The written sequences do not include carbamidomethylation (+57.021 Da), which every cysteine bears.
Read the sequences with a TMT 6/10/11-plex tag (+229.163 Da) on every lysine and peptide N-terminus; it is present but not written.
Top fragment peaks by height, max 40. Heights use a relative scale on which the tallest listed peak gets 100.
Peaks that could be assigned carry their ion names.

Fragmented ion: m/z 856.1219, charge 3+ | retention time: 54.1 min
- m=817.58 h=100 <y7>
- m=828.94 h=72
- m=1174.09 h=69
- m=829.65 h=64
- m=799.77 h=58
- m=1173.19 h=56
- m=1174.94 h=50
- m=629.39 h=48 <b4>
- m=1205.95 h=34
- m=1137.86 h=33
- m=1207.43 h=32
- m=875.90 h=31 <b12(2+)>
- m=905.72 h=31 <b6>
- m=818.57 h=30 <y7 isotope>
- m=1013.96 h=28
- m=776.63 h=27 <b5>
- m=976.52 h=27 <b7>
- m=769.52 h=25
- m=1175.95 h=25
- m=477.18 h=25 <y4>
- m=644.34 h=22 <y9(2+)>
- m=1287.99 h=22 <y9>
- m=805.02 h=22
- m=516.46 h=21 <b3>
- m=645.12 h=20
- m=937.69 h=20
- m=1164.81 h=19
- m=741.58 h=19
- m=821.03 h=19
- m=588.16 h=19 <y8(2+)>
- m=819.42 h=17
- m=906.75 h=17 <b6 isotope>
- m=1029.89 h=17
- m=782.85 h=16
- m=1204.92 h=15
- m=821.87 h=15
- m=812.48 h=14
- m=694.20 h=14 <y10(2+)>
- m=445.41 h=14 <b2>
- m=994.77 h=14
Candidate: NTALFEAM[Oxidation]GVLKPNECAAR - 99%
Mods: oxidation on M8 | Formula: C105[13C]8H186N28[15N]2O33S2 | Explained intensity: 37% | Bonds covered: 11 of 18 | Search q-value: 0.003 | Protein: GS catalytic domain-containing protein (PECAL_1P07940, A0A8J2S3P4) | Taxon: Pelagomonas calceolata | Order not fixed by the main ion series: N1-T2, M8-G9, P13-E15, C16-R19

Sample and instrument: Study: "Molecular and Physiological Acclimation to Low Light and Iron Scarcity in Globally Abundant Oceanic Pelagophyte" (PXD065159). Source species: Pelagomonas calceolata. Sample details: strain: CCMP1756; material: cells; medium: Aquil synthetic seawater; mixed conditions: iron replete, deplete and resupply at high and low light, day and night, plus pooled reference; fraction: 4. Digested with trypsin. Setup: LTQ Orbitrap Velos, CID. Fragment masses are of low resolution, good to about 0.5 m/z.